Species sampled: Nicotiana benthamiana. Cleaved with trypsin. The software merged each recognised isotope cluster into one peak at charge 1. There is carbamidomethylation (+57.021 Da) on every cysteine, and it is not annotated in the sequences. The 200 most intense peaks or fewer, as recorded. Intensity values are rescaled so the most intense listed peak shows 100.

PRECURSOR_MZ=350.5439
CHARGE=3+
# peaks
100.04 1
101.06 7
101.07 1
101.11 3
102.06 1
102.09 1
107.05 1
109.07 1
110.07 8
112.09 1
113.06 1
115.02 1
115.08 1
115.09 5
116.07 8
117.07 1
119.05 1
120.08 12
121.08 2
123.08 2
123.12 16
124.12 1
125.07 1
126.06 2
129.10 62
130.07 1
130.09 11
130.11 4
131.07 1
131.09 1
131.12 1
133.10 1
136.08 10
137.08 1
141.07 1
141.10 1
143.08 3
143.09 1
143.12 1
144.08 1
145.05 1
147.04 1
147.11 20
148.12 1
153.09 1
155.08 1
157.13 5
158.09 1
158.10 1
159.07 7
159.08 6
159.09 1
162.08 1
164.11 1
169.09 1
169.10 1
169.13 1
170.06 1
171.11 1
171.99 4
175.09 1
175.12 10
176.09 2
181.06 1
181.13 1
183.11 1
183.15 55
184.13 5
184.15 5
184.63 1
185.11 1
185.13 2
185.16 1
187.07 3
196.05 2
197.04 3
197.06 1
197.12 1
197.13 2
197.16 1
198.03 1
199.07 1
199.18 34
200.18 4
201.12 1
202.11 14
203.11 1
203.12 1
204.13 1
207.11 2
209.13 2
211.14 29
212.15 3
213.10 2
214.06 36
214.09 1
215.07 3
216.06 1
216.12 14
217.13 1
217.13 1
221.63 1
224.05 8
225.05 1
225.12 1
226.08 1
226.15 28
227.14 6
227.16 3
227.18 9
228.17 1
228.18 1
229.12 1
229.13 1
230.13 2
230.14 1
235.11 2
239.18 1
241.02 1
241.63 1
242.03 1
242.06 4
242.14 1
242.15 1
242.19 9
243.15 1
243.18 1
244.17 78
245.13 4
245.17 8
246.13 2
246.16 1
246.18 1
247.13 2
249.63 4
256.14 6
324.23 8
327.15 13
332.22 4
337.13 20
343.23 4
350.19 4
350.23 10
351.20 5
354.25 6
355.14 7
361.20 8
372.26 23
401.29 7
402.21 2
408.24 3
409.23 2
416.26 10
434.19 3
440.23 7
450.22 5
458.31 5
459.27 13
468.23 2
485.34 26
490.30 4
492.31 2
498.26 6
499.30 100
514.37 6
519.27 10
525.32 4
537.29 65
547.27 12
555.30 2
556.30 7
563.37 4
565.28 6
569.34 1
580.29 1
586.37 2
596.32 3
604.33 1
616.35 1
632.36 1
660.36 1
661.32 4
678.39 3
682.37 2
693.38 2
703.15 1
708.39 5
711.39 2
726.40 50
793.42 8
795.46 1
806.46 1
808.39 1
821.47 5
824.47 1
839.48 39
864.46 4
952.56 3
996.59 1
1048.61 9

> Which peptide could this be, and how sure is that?
KCIYLKPK (probable, 95%)

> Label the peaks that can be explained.
244.17 y2 | 537.29 a4 | 129.10 y1-H2O | 226.15 y2-H2O | 485.34 y4 | 372.26 y3 | 147.11 y1 | 547.27 b4-H2O | 130.09 y1-NH3 | 136.08 Imm-Y | 245.17 y2 M+1 | 227.14 y2-NH3 | 354.25 y3-H2O | 565.28 b4 | 130.11 y1-H2O M+1 | 227.16 y2-H2O M+1 | 101.11 a1 | 402.21 b3 | 660.36 b5-H2O | 148.12 y1 M+1 | 806.46 b6 | 243.18 y4++ | 131.09 y1-NH3 M+1 | 137.08 Imm-Y M+1

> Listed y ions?
y1, y2, y3 and y4.

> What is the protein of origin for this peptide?
Thioredoxin-like 3-2, chloroplastic isoform X1 (LOC104231625, A0A1U7WSN7, Nicotiana sylvestris), residues 111 to 118 (other genes whose proteins hold it: 3).

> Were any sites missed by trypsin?
Missed cleavages: 1; C-terminal to K1.